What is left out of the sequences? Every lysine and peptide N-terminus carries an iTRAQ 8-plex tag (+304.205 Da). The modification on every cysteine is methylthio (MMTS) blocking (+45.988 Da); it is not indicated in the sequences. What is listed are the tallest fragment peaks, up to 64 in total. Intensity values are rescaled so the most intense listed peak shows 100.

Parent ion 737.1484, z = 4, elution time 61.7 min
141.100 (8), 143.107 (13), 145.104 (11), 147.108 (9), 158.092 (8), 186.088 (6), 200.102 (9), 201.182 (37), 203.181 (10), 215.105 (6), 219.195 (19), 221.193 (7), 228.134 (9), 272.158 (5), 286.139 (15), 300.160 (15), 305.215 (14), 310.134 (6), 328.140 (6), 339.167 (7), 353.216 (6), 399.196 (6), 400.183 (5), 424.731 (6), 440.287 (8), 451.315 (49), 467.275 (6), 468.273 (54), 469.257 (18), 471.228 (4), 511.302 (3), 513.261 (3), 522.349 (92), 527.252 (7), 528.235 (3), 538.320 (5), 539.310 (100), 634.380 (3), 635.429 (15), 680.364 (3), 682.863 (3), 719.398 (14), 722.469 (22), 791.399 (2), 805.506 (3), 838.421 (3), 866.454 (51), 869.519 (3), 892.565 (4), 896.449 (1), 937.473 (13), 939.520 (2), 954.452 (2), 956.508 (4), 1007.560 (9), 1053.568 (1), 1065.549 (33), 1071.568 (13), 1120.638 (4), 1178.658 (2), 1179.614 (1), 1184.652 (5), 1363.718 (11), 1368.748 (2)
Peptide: YAPTEAQLNAVDALIDSM[Oxidation]SLAK - 0.99
Theoretical neutral mass: 2944.5677 Da; Mass error: -1.1 ppm; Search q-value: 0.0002; Taxon: Homo sapiens; Observed mass: 2944.564 Da
Explained peaks: 158.092 internal NA-CO, 186.088 internal NA, 200.102 internal AQ, 228.134 internal LN, 272.158 internal SLA, 286.139 internal AVD, 400.183 internal NAVD, 440.287 a1, 451.315 y1, 468.273 b1, 522.349 y2, 539.310 b2, 635.429 y3, 719.398 b4-H2O, 722.469 y4, 805.506 y5-CH4SO, 866.454 b5, 869.519 y5, 939.520 y6-NH3, 1007.560 y7-CH4SO, 1053.568 y7-H2O, 1065.549 b7, 1071.568 y7, 1178.658 b8, 1184.652 y8, 1363.718 b10, 1368.748 y10

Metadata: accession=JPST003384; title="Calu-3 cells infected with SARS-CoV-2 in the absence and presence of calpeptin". Biological source: Homo sapiens. Sample conditions: strain: Calu-3; material: cells. Enzyme: trypsin. Mass spectrometer used: TripleTOF 5600.